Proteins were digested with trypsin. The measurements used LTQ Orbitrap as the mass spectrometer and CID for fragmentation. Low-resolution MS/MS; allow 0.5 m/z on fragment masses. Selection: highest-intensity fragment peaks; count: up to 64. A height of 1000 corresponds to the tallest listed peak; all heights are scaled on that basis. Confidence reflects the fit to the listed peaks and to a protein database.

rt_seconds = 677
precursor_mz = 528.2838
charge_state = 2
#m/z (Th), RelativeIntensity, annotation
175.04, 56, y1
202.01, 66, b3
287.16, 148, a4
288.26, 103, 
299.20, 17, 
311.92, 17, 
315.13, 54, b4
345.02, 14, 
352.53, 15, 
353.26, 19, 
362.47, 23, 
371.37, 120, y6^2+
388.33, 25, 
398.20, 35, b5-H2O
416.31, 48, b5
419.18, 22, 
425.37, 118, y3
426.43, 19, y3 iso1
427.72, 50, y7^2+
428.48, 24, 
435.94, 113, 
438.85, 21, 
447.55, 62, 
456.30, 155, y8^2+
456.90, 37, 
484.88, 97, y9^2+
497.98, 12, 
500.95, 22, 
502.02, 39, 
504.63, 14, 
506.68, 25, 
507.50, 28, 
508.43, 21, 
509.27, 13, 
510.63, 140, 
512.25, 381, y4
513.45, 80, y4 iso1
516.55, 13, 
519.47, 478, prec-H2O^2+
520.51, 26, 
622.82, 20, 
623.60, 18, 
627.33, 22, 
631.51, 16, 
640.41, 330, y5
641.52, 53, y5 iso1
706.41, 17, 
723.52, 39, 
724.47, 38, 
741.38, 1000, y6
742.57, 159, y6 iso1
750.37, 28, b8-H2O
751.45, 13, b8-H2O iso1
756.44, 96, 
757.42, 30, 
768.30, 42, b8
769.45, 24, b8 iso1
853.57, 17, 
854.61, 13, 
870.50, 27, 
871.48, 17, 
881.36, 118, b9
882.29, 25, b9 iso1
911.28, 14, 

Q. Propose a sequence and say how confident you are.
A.
1) SGGITQSHLR (confidence 90%)
2) SGGLTQSHLR (confidence 10%)